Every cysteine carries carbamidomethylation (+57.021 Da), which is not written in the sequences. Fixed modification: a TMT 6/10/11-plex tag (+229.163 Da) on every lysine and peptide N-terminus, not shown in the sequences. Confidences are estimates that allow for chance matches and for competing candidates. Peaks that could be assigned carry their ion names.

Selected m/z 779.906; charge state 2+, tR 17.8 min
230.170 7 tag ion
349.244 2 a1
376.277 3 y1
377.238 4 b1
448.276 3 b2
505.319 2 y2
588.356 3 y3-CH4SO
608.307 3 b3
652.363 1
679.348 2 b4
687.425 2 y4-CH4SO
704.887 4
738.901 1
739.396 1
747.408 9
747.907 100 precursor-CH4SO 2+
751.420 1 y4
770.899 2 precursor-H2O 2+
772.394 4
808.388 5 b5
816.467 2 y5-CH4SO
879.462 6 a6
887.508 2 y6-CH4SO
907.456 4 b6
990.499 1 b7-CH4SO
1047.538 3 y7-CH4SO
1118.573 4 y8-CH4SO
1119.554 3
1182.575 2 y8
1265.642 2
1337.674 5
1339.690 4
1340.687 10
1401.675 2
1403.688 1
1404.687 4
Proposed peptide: FACAEVM(+15.99)EK
ID confidence: high, 99%
PTMs: oxidation on M7; Formula: C62[13C]8H113N13[15N]2O20S2; Monoisotopic mass: 1557.7937 Da; Intensity explained: 76%; Bonds covered: 8 of 8; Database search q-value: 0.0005; Neutral mass: 1557.797 Da

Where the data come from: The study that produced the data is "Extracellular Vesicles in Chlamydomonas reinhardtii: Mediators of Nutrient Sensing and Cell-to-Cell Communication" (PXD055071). Derived from Chlamydomonas reinhardtii. Experimental condition: material: extracellular vesicles from culture medium. The digest was prepared with trypsin. Setup: Orbitrap Fusion, HCD.